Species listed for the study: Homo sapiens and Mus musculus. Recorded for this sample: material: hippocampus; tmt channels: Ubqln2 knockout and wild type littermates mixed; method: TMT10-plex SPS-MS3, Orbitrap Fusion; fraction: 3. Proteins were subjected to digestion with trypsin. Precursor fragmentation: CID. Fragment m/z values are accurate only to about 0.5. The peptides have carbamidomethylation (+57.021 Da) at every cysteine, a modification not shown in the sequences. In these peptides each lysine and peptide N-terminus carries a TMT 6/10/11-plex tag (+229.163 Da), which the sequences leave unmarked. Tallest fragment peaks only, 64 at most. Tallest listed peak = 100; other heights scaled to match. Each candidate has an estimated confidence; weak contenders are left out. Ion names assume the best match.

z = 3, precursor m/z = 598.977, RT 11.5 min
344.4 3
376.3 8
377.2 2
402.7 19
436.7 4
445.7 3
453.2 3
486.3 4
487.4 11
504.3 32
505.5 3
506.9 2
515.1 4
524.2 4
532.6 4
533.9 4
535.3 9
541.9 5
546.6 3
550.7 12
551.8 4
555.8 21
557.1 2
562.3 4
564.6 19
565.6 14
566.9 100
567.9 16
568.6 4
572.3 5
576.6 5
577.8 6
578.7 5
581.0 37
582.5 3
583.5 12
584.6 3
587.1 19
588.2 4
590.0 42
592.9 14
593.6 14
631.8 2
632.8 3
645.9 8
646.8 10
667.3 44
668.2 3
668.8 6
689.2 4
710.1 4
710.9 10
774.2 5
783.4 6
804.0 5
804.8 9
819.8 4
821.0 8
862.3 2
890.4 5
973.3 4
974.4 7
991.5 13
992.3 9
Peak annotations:
376.3	y(1)
504.3	y(2)
667.3	y(3)
890.4	b(9)
991.5	b(10)
564.6	b(11)++
646.8	b(12)++
555.8	b(11)-H2O++
592.9	p-H2O+++
377.2	y(1) isotope
668.2	y(3) isotope
Top candidate: GGGGGSSNSTHYQK
Confidence in the match: 0.99
PTMs: only the fixed ones; Molecular formula: C69[13C]8H121N21[15N]2O26; Monoisotopic mass: 1793.9062 Da; Order not fixed by the main ion series: G1-S9